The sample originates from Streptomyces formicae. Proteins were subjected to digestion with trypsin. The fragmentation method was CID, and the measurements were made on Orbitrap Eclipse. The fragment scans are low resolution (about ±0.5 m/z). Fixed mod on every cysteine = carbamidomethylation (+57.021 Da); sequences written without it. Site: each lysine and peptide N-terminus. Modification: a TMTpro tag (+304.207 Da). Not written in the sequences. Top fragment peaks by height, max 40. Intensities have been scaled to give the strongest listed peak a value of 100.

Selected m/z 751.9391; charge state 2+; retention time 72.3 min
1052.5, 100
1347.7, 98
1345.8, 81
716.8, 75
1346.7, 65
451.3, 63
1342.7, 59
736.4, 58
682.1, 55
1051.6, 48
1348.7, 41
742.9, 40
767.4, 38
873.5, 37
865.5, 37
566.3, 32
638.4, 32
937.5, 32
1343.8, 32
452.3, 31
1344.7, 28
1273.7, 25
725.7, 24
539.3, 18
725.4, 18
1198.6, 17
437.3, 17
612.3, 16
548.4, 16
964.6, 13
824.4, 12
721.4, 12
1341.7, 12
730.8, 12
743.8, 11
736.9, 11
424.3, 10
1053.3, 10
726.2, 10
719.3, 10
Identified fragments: 424.3 a1, 451.3 y1, 539.3 b2, 548.4 y2-H2O, 566.3 y2, 638.4 b3, 736.4 y4, 742.9 p-H2O^2+, 767.4 b4, 824.4 b5, 865.5 y5, 937.5 b6, 964.6 y6, 1051.6 y7, 1052.5 b7
Candidates, best first:
- FSVEGIDK, secure
Molecular formula: C56[13C]14H113N11[15N]4O20 | Error: -0.1 ppm | Bond coverage: 7 of 7 | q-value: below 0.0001 | Protein match: Large ribosomal subunit protein uL6 (rplF, A0ABY3WJQ5) | Protein positions: 132-139